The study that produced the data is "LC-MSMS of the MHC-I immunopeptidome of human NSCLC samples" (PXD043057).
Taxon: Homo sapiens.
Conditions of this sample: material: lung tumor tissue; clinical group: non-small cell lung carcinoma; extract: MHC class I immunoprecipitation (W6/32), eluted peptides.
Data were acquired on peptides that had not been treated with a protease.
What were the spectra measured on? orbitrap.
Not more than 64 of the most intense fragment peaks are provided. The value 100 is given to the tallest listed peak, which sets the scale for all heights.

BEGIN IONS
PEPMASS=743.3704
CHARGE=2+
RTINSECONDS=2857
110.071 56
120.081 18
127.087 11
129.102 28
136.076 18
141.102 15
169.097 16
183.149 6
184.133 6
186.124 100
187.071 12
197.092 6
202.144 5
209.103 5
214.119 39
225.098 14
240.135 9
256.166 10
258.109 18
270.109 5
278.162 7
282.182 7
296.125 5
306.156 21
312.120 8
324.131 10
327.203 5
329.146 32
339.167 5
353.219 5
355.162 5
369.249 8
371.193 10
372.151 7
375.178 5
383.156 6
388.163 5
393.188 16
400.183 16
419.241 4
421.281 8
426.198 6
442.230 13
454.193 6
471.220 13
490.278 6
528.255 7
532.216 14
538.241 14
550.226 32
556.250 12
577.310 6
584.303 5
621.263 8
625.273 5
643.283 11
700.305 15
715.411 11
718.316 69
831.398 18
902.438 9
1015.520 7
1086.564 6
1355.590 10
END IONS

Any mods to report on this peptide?
No modifications to list.

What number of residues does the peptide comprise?
The peptide has 15 residues.

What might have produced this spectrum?
NVDAALALPAHSYSG
Est. probability: 0.99
Also possible: none in contention

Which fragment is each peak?
550.226 -> y5, 621.263 -> y6, 718.316 -> y7, 831.398 -> y8, 902.438 -> y9, 1015.520 -> y10, 1086.564 -> y11, 214.119 -> b2, 329.146 -> b3, 400.183 -> b4, 471.220 -> b5, 584.303 -> b6, 532.216 -> y5-H2O, 700.305 -> y7-H2O, 197.092 -> b2-NH3, 312.120 -> b3-NH3, 383.156 -> b4-NH3, 454.193 -> b5-NH3, 186.124 -> a2, 141.102 -> int. PA-CO, 169.097 -> int. PA, 187.071 -> int. DA, 209.103 -> int. AH, 225.098 -> int. HS, 256.166 -> int. AAL, 258.109 -> int. DAA, 282.182 -> int. ALP, 306.156 -> int. PAH, 327.203 -> int. AALA, 353.219 -> int. ALPA, 369.249 -> int. ALAL, 371.193 -> int. DAAL, 388.163 -> int. HSY, 393.188 -> int. PAHS, 419.241 -> int. LPAH, 556.250 -> int. PAHSY, 643.283 -> int. PAHSYS, 110.071 -> Imm-H, 136.076 -> Imm-Y